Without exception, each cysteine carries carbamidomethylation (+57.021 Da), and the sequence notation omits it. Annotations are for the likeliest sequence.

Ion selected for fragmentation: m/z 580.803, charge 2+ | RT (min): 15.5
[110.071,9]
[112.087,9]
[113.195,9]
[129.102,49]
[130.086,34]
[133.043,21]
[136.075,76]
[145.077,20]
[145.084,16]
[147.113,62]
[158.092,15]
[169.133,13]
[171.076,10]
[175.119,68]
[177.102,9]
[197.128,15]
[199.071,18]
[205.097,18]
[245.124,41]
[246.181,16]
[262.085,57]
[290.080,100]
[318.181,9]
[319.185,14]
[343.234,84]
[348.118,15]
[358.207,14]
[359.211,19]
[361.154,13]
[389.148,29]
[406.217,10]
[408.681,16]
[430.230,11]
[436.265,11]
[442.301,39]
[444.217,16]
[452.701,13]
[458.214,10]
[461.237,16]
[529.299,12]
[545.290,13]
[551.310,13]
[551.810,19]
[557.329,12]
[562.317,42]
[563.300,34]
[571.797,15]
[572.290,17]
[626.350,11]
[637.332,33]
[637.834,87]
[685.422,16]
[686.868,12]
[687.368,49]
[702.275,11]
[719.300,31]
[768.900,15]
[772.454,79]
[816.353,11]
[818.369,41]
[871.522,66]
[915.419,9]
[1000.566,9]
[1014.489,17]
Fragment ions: y1 +K 147.113 | y2 +V 246.181 | y3 +P 343.234 | y4 +V 442.301 | y5 +D 557.329 | y6 +K 685.422 | y7 +S 772.454 | y8 +V 871.522 | y8²⁺ 436.265 | y9 +E 1000.566 | b2 +CE 290.080 | b3 +V 389.148 | b6 +SKD 719.300 | b7 +V 818.369 | b8 +P 915.419 | b8²⁺ 458.214 | b9 +V 1014.489 | y1-H2O 129.102 | y1-NH3 130.086 | b6-NH3 702.275 | a1 133.043 | a2 262.085 | a3 361.154 | prec-H2O²⁺ 571.797 | prec-NH3²⁺ 572.290 | int. VP-CO 169.133 | int. VP 197.128 | int. VSKD 430.230
Rank 1: CEVSKDVPVK
Estimated probability: 99%
Theoretical neutral mass: 1159.5907 Da | Explained intensity: 52% | Cleavages seen: 9 of 9 | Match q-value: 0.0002 | Measured neutral mass: 1159.591 Da | Order not shown by the fragments: none

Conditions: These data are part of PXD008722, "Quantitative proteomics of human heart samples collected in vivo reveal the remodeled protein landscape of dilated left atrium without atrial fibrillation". Organism: Homo sapiens. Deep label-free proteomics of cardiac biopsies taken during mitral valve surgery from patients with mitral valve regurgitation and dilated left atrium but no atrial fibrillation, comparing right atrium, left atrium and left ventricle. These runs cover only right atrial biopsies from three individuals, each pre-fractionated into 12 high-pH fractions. Sample details: material: right atrium biopsy; clinical group: mitral valve regurgitation; fraction: 1. enzyme=trypsin. Data were collected with HCD fragmentation on Q Exactive.